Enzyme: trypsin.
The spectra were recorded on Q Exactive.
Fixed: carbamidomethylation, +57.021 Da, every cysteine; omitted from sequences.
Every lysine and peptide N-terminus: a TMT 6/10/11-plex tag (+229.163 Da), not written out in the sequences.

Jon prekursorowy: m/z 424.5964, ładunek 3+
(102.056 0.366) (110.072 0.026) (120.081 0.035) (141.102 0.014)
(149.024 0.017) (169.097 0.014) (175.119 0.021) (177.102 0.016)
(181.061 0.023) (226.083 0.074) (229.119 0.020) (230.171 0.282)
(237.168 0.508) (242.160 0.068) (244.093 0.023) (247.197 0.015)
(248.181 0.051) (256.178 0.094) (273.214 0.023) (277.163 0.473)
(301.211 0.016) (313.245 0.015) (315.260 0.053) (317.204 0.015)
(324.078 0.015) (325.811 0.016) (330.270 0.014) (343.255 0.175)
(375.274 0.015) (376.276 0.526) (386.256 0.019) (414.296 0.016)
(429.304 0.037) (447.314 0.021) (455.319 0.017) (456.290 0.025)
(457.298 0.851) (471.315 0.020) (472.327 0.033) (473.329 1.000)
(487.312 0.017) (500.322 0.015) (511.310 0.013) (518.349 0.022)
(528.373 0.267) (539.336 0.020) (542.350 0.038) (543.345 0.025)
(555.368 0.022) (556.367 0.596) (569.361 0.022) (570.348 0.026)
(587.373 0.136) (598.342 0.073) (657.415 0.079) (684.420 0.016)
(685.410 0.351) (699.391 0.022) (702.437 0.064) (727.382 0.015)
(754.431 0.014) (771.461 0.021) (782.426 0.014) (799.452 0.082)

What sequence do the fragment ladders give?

Neutral precursor mass: 1270.767 Da, from m/z 424.5964 at charge 3+.

y series read C-terminus first; origin at water plus a proton (19.018):
y1 376.276: +357.258 = K(+229.16)
y2 473.329: +97.053 = P
y3 587.373: +114.044 = N
MH+ - last y ion: 684.40 = unidentified residues

The b-ion series, read from the N-terminus, with a start of 1.007 (one proton):
b1 343.255: +342.248 = L/I with the terminal +229.16
b2 457.298: +114.043 = N
b3 556.367: +99.069 = V
b4 685.410: +129.043 = E
b5 799.452: +114.042 = N
Last b ion to whole peptide (MH+, less water): 454.31 = a gap consistent with K(+229.16) + P

The match is the peptide LNVENPK. Its calculated mass is 1270.765 Da. The masses do not tell L from I, so that choice is not read from the ladders.

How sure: almost certain, 99%
Matched peaks: 376.28 y1, 473.33 y2, 237.17 y2^2, 587.37 y3, 343.26 b1, 457.30 b2, 556.37 b3, 685.41 b4, 799.45 b5, 455.32 y2-18, 569.36 y3-18, 570.35 y3-17, 699.39 y4-17, 539.34 b3-17, 782.43 b5-17, 315.26 a1, 429.30 a2, 528.37 a3, 657.42 a4, 771.46 a5, 226.08 int EN-18, 229.12 int VE, 244.09 int EN, 102.06 E immonium, 230.17 whole tag